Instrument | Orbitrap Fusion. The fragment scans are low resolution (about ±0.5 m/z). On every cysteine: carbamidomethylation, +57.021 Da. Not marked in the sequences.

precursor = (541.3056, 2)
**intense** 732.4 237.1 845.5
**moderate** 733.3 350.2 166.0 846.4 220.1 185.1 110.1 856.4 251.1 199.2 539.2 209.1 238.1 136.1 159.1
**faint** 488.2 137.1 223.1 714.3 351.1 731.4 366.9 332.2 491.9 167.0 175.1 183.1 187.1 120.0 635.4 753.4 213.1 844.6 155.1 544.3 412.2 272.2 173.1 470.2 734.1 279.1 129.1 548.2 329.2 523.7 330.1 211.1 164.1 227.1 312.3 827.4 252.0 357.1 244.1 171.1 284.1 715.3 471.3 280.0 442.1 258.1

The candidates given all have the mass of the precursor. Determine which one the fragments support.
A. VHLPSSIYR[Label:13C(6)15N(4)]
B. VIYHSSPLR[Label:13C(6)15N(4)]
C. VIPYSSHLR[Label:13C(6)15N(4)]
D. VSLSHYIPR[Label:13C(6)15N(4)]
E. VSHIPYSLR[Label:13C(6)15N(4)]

Choice A, VHLPSSIYR[Label:13C(6)15N(4)]. Ion matches (b and y): 10 for A, 3 for B, 3 for C, 4 for D and 4 for E.

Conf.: 99%
Matched peaks: 110.1 imm H, 136.1 imm Y, 185.1 y1, 209.1 a2, 220.1 b2-NH3, 237.1 b2, 332.2 b3-H2O, 350.2 b3, 351.1 b3 13C, 548.2 y4, 635.4 y5, 714.3 y6-H2O, 732.4 y6, 733.3 y6 13C, 827.4 y7-H2O, 845.5 y7, 846.4 y7 13C